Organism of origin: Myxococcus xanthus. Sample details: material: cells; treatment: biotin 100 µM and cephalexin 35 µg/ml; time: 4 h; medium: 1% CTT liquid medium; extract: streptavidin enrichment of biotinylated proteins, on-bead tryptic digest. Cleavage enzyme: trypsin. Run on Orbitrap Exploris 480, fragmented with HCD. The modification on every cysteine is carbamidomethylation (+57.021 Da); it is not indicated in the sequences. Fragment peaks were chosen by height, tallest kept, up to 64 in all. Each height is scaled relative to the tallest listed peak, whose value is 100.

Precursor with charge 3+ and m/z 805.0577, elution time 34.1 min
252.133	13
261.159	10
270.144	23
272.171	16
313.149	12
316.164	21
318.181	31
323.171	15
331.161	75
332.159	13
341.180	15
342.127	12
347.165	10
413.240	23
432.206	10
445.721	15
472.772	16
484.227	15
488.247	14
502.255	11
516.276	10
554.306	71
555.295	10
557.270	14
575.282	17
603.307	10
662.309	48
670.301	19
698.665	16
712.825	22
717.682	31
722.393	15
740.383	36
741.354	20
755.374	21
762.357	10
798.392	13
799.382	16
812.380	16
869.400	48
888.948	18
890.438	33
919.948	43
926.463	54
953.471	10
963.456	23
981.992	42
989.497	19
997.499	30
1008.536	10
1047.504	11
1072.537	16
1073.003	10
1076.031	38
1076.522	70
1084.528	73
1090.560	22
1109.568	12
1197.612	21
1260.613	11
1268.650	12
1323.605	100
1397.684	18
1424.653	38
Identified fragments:
b(3)-H2O	252.133
b(3)	270.144
internal-PFA	316.164
internal-FAV	318.181
b(4)-H2O	323.171
internal-FSP	332.159
b(4)	341.180
internal-PDE	342.127
y(3)	347.165
y(4)	484.227
b(5)	488.247
b(6)-H2O	557.270
b(6)	575.282
y(12)^2	662.309
y(5)	670.301
y(13)^2	712.825
y(6)	741.354
y(14)^2	762.357
precursor-NH3^3	799.382
y(7)	812.380
y(8)	869.400
b(9)	890.438
y(17)^2	919.948
y(18)^2	963.456
b(10)	989.497
b(11)-H2O	1072.537
b(11)	1090.560
y(12)	1323.605
y(13)	1424.653
Call: PATAFSPFAVTPDELGAAWHDGR (prob. 99%)
Molecular formula: C110H157N29O33; Intensity explained: 45%; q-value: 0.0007; Protein match: 2-keto-4-pentenoate hydratase (BHS09_31905, A0AA46PZ35); Protein positions: 192-214; Measured neutral mass: 2412.151 Da; Residues whose order the peaks leave open: P1-T3, P7-A9, P12-L15, D21-R23